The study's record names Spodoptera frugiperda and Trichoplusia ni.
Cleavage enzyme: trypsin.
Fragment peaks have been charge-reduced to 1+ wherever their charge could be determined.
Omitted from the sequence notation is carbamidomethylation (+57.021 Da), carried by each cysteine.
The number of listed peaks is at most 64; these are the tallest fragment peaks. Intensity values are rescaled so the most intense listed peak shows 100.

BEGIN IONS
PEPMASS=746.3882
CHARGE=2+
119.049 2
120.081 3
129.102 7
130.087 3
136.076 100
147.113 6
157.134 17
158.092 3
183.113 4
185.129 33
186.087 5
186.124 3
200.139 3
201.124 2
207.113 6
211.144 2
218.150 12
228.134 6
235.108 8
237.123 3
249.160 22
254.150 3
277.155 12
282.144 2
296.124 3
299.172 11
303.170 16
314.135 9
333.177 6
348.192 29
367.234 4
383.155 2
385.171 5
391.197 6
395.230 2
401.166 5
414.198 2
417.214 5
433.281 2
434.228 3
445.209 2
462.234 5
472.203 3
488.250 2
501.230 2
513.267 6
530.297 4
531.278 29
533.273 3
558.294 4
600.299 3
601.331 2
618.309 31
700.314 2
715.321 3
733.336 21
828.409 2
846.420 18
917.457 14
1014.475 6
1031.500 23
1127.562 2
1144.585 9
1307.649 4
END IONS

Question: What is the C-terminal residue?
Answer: K (lysine).

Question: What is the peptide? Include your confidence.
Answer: IAYLNALDSPTDAK
Estimated probability: 0.99

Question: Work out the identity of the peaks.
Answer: 129.102 [y1-H2O], 130.087 [y1-NH3], 136.076 [Imm-Y], 147.113 [y1], 157.134 [a2], 158.092 [internal NA-CO], 185.129 [b2], 186.087 [internal NA], 200.139 [y2-H2O], 201.124 [y2-NH3], 207.113 [internal AY-CO], 218.150 [y2], 228.134 [internal LN], 235.108 [internal AY], 249.160 [internal YL-CO], 277.155 [internal YL], 296.124 [internal PTD-H2O], 299.172 [internal LNA], 314.135 [internal PTD], 333.177 [y3], 348.192 [b3], 385.171 [internal PTDA], 391.197 [internal YLN], 401.166 [internal DSPT], 414.198 [internal NALD], 434.228 [y4], 462.234 [internal AYLN], 513.267 [y5-H2O], 531.278 [y5], 558.294 [b5-NH3], 600.299 [y6-H2O], 618.309 [y6], 715.321 [y7-H2O], 733.336 [y7], 828.409 [y8-H2O], 846.420 [y8], 917.457 [y9], 1014.475 [y10-NH3], 1031.500 [y10], 1127.562 [y11-NH3], 1144.585 [y11], 1307.649 [y12]

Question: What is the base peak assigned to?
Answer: m/z 136.076 represents Imm-Y, namely the immonium ion of tyrosine.

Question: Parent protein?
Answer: Tripeptidyl-peptidase 2 (LOC118270623, A0A9R0DX03, Spodoptera frugiperda), residues 1136 to 1149.